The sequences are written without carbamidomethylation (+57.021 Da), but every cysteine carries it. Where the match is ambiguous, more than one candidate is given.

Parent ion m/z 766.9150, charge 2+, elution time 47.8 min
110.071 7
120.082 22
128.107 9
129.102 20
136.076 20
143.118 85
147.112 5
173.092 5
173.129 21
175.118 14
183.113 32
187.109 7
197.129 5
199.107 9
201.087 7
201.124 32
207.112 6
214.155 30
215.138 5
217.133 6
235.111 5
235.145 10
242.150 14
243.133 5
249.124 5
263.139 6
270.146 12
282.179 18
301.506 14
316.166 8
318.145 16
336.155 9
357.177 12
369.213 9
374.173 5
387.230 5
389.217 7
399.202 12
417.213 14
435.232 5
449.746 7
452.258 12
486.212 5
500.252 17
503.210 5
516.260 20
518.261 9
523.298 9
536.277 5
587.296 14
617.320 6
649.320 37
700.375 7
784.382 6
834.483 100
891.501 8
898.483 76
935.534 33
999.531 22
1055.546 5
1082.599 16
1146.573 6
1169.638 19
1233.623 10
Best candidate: VTVSFTPTLAPM[Oxidation]PR (very strong, 99%)
Modified residues: oxidation on M12
Chemical formula: C69H113N17O20S
Theoretical neutral mass: 1531.8069 Da
Bonds covered: 9 of 13
Protein's organism: Streptomyces peucetius
Order not fixed by the main ion series: V1-T2, P7-T8, P11-P13
Peak labels: 175.118 y(1) +R | 516.260 y(4) +PM[Oxidation]P | 587.296 y(5) +A | 700.375 y(6) +L | 898.483 y(8) +PT | 449.746 y(8)^2 | 999.531 y(9) +T | 1233.623 y(11) +SF | 617.320 y(11)^2 | 201.124 b(2) +VT | 387.230 b(4) +VS | 523.298 y(5)-CH4SO | 834.483 y(8)-CH4SO | 935.534 y(9)-CH4SO | 1082.599 y(10)-CH4SO | 1169.638 y(11)-CH4SO | 183.113 b(2)-H2O | 282.179 b(3)-H2O | 369.213 b(4)-H2O | 173.129 a(2) | 318.145 internal SFT-H2O | 336.155 internal SFT | 120.082 imm(F)

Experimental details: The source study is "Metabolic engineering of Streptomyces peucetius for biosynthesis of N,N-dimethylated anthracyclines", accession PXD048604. Sample from Streptomyces peucetius subsp. caesius. Protease for the digest: trypsin. Fragmentation: HCD; instrument: Q Exactive HF.